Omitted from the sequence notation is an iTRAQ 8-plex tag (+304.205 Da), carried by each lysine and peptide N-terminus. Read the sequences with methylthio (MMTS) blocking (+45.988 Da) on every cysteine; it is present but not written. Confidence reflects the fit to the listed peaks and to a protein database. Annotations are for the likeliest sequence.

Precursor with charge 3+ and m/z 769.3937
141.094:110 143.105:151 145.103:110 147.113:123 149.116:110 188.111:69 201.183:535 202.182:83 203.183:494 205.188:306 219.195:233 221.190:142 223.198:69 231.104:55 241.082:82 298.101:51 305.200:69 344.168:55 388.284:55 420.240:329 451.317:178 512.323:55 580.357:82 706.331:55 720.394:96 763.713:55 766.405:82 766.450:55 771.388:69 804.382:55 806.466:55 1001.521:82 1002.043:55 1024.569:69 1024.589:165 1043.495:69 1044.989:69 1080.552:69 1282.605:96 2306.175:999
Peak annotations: 451.317 [y1 +K] | 580.357 [y2 +E] | 1282.605 [y8] | 420.240 [b1 +D] | 1024.589 [b4 +KGD] | 763.713 [precursor-NH3+++] | 2306.175 [precursor]
Possible peptides:
1. DKGDEEEEGEEK	0.90
Modifications: only the fixed ones | Elemental formula: C75[13C]21H156N23[15N]3O38 | Calculated monoisotopic mass: 2305.1689 Da | Precursor error: -4.2 ppm | Neutral mass: 2305.159 Da | Order not fixed by the main ion series: K2-D4, E5-E10

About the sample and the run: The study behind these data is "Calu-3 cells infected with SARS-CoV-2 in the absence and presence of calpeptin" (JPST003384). The sample material stems from Homo sapiens. Sample conditions: strain: Calu-3; material: cells. Cleavage enzyme: trypsin. Data acquired on TripleTOF 5600.